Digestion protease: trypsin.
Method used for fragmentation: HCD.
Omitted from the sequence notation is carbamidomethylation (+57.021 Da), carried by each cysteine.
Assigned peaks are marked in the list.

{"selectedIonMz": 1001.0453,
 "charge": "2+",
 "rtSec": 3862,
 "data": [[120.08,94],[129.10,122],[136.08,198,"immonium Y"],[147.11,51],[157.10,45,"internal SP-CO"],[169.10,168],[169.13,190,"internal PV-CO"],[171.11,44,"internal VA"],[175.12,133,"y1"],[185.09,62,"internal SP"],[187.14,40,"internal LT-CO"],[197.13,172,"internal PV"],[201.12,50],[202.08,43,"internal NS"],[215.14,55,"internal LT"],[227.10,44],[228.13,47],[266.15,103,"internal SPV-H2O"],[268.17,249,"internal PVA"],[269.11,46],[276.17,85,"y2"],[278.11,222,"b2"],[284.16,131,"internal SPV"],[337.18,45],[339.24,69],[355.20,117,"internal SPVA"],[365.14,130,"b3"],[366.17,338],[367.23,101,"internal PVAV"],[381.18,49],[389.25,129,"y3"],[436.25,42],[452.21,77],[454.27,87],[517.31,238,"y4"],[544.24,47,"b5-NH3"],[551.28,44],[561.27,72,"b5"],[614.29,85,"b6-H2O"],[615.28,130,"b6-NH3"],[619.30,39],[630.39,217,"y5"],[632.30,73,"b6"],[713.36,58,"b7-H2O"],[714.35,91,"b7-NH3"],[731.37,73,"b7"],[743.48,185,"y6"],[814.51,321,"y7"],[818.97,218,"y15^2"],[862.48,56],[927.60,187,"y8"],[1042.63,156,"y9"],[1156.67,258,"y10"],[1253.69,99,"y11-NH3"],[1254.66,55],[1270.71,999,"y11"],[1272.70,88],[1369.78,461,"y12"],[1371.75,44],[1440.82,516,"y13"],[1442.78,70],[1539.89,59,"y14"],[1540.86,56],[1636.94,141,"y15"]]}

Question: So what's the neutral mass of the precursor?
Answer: 2000.076 Da, where the mass equals 2 times (m/z − 1.00728).

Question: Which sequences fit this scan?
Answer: YNSPVAVNNDIALLQLTR
Match confidence: firm
Could also be: none

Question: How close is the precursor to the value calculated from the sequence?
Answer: The error is +3.5 ppm, given a calculated m/z of 1001.0418.

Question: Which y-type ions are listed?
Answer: y1, y2, y3, y4, y5, y6, y7, y8, y9, y10, y11, y12, y13, y14 and y15.

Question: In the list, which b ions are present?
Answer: b2, b3, b5, b6 and b7.

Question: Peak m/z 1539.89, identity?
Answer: It is y14 at m/z 1539.89: the last 14 residues (VAVNNDIALLQLTR), charge 1+.